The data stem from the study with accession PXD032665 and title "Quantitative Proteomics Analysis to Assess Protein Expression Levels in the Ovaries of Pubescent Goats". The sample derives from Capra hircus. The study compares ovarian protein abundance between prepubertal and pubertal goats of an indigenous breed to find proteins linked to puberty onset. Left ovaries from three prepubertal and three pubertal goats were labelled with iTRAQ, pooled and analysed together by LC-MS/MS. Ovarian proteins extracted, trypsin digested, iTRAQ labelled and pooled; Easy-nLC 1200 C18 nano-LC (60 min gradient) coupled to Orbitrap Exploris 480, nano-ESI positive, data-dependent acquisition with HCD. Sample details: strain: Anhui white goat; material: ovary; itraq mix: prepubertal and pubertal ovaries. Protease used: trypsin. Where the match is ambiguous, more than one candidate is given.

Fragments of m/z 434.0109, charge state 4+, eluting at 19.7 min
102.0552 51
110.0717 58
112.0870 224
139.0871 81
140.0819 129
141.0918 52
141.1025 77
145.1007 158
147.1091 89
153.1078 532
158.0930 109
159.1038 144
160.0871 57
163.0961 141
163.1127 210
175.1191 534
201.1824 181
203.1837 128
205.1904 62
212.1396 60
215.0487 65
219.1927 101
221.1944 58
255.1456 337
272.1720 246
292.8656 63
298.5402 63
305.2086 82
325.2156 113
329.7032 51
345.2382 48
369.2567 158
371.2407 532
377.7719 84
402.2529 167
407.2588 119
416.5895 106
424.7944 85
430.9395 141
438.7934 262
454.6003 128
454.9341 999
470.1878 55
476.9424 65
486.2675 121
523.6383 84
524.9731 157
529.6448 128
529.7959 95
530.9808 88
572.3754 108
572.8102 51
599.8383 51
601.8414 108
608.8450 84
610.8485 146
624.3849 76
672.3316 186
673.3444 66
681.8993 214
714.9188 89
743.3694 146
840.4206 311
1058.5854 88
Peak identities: 175.12 = y1 +R, 272.17 = y2 +P, 371.24 = y3 +V, 486.27 = y4 +D, 672.33 = y6 +GE, 743.37 = y7 +A, 840.42 = y8 +P, 369.26 = b1++ +(+304.21)-K(+304.21), 298.54 = b2+++ +R, 624.38 = b6++, 416.59 = b6+++, 681.90 = b7++ +D, 454.93 = b7+++, 158.09 = y1-NH3, 255.15 = y2-NH3, 438.79 = b2-NH3++, 470.19 = internal-PAGED, 102.06 = Imm-E, 112.09 = Imm-R-NH3
ID: (+304.21)-K(+304.21)RPAGEDVPR
Probability correct: 99%
Mods: an iTRAQ 8-plex tag on the N-terminus and an iTRAQ 8-plex tag on K1
Chemical formula: C61[13C]14H129N23[15N]2O21
Calculated mass: 1732.0205 Da
Precursor error: -3.5 ppm
Bonds covered: 8 of 9
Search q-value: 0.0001
Protein's organism: Capra hircus
Residues the ladder does not order: G5-E6